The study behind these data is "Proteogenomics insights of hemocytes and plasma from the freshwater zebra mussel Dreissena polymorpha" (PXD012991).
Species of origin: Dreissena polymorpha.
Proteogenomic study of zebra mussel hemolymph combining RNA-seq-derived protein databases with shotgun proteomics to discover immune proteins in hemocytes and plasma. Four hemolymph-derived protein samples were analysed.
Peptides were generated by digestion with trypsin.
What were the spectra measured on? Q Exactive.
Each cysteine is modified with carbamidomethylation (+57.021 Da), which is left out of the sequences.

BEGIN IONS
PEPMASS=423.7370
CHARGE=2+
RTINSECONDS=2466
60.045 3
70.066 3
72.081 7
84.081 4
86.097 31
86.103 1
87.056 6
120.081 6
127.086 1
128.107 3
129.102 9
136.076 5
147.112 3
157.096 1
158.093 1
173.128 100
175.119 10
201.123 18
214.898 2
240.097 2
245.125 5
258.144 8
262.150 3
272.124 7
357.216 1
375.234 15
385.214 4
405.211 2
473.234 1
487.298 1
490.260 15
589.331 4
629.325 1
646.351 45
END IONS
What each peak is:
* 175.119 = y(1)+ +R
* 262.150 = y(2)+ +S
* 375.234 = y(3)+ +I
* 490.260 = y(4)+ +D
* 589.331 = y(5)+ +V
* 646.351 = y(6)+ +G
* 201.123 = b(2)+ +SL
* 258.144 = b(3)+ +G
* 357.216 = b(4)+ +V
* 158.093 = y(1)-NH3+
* 245.125 = y(2)-NH3+
* 473.234 = y(4)-NH3+
* 629.325 = y(6)-NH3+
* 60.045 = a(1)+
* 173.128 = a(2)+
* 129.102 = int(GV-CO)
* 157.096 = int(GV)
* 272.124 = int(GVD)
* 72.081 = Imm-V
* 86.097 = Imm-L/I
Peptide matches: {"SLGVDISR": "99%"}
PTMs: none
Calculated mass: 845.4607 Da
Mass error: -1.5 ppm
Intensity explained: 86%
Backbone bonds with an ion: 6 of 7
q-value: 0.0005
Source protein: Uncharacterized protein (DPMN_026635, A0A9D4LRI0)
Location: 51-58
Taxon: Dreissena polymorpha
Order taken from the database: S1-L2